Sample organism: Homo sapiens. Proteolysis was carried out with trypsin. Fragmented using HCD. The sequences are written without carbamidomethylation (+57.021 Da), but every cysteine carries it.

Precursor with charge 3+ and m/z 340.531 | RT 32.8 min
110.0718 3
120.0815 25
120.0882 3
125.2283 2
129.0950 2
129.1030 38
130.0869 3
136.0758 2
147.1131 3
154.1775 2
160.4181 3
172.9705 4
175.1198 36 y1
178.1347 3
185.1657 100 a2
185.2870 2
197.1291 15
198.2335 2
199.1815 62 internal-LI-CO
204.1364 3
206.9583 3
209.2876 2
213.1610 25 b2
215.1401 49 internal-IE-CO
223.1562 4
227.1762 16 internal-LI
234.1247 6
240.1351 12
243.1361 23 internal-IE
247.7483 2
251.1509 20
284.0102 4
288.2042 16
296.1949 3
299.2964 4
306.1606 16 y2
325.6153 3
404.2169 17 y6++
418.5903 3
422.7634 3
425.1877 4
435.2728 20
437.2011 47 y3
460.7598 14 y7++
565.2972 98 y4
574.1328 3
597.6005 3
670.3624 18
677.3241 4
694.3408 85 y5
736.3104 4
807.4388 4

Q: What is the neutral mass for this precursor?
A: Computed: 1018.571 Da. Method: (m/z − 1.00728) × 3.

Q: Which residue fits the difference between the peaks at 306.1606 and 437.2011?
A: Subtraction gives 131.0405, which matches the residue mass of methionine (M) (131.0405).

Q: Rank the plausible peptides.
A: VLIEKMMR
Estimated confidence: 99%

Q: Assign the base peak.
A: Peak at m/z 185.1657, assigned a2: the first 2 residues (VL), charge 1+, minus CO.

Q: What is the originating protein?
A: Ras-related protein Rab-7L1 (RAB29, O14966), residues 168 to 175.